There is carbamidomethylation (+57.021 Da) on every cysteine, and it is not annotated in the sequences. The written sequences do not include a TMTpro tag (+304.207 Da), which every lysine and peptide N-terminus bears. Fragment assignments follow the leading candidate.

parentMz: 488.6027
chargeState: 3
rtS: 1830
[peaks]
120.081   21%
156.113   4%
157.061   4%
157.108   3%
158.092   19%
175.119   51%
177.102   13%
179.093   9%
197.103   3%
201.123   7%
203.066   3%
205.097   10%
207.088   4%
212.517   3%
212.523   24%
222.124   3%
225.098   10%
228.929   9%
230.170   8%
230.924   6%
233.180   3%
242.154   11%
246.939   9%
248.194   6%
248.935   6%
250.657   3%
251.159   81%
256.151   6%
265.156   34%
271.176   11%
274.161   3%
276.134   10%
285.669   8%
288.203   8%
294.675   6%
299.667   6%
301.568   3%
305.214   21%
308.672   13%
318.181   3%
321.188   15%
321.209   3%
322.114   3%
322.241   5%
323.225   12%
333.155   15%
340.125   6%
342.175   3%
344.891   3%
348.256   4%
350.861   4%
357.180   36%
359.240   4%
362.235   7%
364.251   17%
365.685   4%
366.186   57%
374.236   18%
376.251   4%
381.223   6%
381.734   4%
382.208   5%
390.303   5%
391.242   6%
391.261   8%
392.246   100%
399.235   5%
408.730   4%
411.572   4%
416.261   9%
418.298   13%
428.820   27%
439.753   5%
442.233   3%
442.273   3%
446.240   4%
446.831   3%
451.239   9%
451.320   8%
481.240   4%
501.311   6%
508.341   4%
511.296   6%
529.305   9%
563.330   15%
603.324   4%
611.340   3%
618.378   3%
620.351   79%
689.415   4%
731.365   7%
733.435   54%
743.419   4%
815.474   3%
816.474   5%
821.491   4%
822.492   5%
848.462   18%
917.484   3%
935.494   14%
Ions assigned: y1 175.119, y2 288.203, y3 416.261, y4 563.330, y5 620.351, y6 733.435, y7 848.462, y8 935.494, b1 392.246, b2 529.305, b2^2 265.156, b3^2 308.672, b4 731.365, b4^2 366.186, b6^2 451.239, y1-H2O 157.108, y1-NH3 158.092, y2-NH3 271.176, y3-NH3 399.235, y5-NH3 603.324, y8-H2O 917.484, b2-H2O 511.296, b2-H2O^2 256.151, b3-H2O^2 299.667, b4-H2O^2 357.180, b6-H2O^2 442.233, a1 364.251, a2 501.311, GF-CO internal 177.102, HS-CO internal 197.103, SD internal 203.066, GF internal 205.097, HS-H2O internal 207.088, HS internal 225.098, FQ internal 276.134, IGF internal 318.181, HSD-H2O internal 322.114, GFQ internal 333.155, HSD internal 340.125, IGFQ internal 446.240, immonium F 120.081, tag ion 305.214
Sequences that fit:
1. SHSDIGFQLR	secure
Modified residues: only the fixed ones | Calculated mass: 1462.7853 Da | Backbone bonds with an ion: 9 of 9 | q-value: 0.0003 | Source protein: CUB and Sushi multiple domains 2 (Csmd2, A0ABK0LJ80) | Residues: 920-929 | Organism: Rattus norvegicus

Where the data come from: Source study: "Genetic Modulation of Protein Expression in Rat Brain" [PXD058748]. Origin (species): Rattus norvegicus. The digestion used trypsin. Measured on Orbitrap Fusion (HCD).